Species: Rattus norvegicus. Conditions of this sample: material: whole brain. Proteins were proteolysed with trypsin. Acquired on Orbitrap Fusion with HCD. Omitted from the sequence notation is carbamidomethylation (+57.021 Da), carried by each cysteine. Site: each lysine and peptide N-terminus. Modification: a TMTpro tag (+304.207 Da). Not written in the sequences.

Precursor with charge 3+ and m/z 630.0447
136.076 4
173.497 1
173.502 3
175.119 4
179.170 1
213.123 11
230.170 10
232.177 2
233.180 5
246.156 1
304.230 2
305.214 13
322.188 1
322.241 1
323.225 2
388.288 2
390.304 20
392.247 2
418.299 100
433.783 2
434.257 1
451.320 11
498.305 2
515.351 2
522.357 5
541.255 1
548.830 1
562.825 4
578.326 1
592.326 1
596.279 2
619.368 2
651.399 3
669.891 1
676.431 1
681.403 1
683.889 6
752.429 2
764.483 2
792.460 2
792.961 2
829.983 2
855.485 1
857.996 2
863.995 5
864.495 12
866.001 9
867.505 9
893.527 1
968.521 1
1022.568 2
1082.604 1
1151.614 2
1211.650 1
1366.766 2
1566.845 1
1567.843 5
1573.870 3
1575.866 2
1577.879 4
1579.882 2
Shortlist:
#1 KEEELEAK: strong, 90%
Modifications: only the fixed ones
Theoretical neutral mass: 1887.1135 Da
Share of listed intensity explained: 18%
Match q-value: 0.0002
Measured neutral mass: 1887.112 Da
Residues the ladder does not order: none
Peak identities: 305.214 whole tag; 451.320 y1; 683.889 b6++; 522.357 y2; 562.825 b4++; 651.399 y3; 498.305 b3++; 1366.766 b6; 619.368 b5++; 1151.614 y7; 764.483 y4; 1022.568 y6; 433.783 b2++; 893.527 y5